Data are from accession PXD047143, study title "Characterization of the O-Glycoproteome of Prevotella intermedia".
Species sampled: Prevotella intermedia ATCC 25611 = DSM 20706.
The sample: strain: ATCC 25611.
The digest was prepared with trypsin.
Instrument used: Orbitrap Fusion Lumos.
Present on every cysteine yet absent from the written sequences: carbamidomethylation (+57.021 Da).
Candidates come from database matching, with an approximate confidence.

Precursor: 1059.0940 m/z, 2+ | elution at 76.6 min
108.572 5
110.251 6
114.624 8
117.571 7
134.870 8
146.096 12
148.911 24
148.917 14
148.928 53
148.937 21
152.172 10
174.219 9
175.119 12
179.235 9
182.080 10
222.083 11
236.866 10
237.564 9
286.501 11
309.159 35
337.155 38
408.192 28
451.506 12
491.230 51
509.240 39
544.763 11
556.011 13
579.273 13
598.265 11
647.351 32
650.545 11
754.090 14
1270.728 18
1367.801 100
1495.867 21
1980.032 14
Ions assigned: 175.119 [y_1], 647.351 [y_5], 1367.801 [y_12], 1495.867 [y_13], 337.155 [b_2], 408.192 [b_3], 509.240 [b_4], 491.230 [b_4-H2O], 309.159 [a_2]
First choice: (+26)-YFATLQPGINIIIPFIDR
Chance of being right: 0.40